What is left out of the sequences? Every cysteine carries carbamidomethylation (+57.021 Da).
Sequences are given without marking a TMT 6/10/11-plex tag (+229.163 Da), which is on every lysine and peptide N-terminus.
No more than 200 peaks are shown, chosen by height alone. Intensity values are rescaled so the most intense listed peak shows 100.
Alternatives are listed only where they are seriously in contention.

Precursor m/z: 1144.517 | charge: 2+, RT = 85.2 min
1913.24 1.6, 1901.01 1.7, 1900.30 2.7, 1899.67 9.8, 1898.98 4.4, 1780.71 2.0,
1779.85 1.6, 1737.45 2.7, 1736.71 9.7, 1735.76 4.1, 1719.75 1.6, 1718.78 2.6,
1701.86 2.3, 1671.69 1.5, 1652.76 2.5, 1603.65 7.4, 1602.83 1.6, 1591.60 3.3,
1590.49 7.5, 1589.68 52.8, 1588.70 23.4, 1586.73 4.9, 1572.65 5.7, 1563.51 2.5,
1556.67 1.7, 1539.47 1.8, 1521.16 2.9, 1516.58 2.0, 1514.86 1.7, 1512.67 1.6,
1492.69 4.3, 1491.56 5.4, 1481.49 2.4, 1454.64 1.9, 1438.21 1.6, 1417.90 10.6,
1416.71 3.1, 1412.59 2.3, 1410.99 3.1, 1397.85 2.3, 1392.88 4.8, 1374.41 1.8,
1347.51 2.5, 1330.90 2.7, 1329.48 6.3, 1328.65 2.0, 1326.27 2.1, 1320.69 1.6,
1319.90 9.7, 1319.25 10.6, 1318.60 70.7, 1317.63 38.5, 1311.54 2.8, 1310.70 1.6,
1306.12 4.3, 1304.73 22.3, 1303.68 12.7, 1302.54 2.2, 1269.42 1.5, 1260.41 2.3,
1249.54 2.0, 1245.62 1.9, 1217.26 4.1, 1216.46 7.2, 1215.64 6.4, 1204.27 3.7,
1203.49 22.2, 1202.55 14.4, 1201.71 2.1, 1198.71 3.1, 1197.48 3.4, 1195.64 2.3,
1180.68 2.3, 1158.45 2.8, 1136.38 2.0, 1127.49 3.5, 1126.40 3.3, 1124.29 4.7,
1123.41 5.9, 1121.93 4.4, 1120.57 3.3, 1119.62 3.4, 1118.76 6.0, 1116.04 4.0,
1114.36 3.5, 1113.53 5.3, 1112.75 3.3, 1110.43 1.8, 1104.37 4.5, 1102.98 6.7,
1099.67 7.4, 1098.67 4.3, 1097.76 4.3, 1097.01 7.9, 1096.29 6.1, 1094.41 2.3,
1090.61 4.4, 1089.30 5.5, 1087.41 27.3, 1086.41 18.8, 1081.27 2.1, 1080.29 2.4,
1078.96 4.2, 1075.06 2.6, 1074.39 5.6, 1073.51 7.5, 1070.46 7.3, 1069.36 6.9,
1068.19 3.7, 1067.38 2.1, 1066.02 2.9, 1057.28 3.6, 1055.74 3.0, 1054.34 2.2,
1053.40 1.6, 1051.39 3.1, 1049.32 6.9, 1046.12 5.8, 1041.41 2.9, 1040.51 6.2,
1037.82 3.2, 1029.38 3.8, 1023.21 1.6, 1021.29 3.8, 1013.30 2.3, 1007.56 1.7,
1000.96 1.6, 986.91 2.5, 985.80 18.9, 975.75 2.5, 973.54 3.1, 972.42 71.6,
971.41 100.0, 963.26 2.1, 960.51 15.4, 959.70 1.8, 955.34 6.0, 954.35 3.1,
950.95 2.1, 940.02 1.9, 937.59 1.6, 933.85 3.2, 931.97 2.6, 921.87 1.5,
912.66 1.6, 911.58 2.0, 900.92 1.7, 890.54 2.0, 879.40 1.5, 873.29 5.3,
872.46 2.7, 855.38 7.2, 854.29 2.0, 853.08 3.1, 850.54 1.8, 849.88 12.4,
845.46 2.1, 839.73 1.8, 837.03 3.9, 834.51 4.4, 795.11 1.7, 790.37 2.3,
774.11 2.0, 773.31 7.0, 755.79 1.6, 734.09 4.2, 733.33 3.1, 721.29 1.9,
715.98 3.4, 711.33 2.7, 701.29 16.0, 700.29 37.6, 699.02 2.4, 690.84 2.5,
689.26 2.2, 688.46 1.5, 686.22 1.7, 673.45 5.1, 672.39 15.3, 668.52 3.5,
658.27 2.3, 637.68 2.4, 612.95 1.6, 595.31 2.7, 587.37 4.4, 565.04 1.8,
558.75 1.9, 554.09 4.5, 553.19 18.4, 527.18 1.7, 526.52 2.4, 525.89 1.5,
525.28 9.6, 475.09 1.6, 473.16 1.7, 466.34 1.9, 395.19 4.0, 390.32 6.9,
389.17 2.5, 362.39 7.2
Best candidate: CYFPYLEN(deam)GYNQNYGR (99%)
PTMs: deamidation on N8; Molecular formula: C101[13C]4H143N24[15N]O31S; Matched intensity: 34%
Peak identities: y3+ (395.19); y8+ (971.41); y9+ (1086.41); y12+ (1491.56); y13+ (1588.70); y14+ (1735.76); b2+ (553.19); b3+ (700.29); b5+ (960.51); b6+ (1073.51); b7+ (1202.55); b8+ (1317.63); y6-H2O+ (733.33); y8-NH3+ (954.35); y10-H2O+ (1197.48); y11-NH3+ (1311.54); a2+ (525.28); a3+ (672.39); b2+ isotope (554.09); b3+ isotope (701.29); y8+ isotope (972.42); b6+ isotope (1074.39); y12+ isotope (1492.69)

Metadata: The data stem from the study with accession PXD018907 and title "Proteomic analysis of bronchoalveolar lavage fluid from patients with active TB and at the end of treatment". The sample material stems from Homo sapiens. Recorded for this sample: material: bronchoalveolar lavage fluid supernatant; mixed groups: active TB pretreatment and end of treatment in one TMT set; extract: albumin and IgG depleted, C18 StageTip fractionated peptides; fraction: fraction 4. Enzyme: trypsin. Acquired on Orbitrap Fusion Lumos with CID. Fragments were measured at unit resolution, so match them within 0.5 m/z.